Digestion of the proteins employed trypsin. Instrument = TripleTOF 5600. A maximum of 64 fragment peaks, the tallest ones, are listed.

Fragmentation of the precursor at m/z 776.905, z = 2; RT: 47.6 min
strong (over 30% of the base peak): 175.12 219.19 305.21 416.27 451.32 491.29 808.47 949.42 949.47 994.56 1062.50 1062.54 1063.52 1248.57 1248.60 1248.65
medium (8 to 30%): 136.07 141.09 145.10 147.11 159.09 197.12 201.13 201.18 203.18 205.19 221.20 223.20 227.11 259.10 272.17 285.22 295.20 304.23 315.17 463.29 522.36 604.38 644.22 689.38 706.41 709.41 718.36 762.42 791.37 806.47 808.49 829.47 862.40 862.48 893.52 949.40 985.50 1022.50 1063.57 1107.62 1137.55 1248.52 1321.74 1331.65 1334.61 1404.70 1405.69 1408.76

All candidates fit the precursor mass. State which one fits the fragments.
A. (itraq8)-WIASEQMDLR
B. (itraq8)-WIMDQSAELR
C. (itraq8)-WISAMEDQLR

C.

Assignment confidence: 99%
Assigned peaks: 175.12 (y1); 305.21 (intact tag); 416.27 (y3); 491.29 (b1); 604.38 (b2); 791.37 (y6); 862.40 (y7); 949.42 (y8); 1062.54 (y9); 1137.55 (b7); 1248.60 (b8-NH3)